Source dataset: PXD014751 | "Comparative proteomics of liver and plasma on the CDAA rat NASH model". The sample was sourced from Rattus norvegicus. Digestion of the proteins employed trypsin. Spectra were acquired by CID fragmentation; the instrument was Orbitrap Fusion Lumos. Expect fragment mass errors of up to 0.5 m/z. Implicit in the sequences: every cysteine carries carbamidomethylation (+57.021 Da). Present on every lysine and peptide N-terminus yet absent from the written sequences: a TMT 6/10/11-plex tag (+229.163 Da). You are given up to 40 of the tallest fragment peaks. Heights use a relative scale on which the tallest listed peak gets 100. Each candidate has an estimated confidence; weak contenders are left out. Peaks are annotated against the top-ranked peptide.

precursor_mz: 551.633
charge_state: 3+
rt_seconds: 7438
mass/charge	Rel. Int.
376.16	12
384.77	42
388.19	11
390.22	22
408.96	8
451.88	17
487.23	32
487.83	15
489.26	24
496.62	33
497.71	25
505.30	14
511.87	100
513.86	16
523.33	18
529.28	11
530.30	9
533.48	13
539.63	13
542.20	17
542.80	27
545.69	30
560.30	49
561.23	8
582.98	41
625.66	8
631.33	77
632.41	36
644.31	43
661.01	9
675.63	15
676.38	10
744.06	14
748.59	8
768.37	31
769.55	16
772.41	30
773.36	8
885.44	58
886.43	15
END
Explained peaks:
390.22,y4
489.26,y5
560.30,y6
631.33,y7
768.37,y8
384.77,y8++
505.30,y10++
529.28,b3
644.31,b4
772.41,b5
885.44,b6
511.87,b7++
582.98,b9++
661.01,b11++
545.69,p-H2O+++
561.23,y6 iso1
769.55,y8 iso1
773.36,b5 iso1
886.43,b6 iso1
Leading candidate: DLADQLHAAVGASR [0.99]
Calculated monoisotopic mass: 1651.8845 Da
Explained intensity: 64%
Bonds covered: 9 of 13
Source protein: Electron transfer flavoprotein subunit alpha, mitochondrial (Etfa, P13803)
Position in protein: 236-249
Species: Rattus norvegicus
Neutral mass: 1651.877 Da
Specificity: one end was not made by the enzyme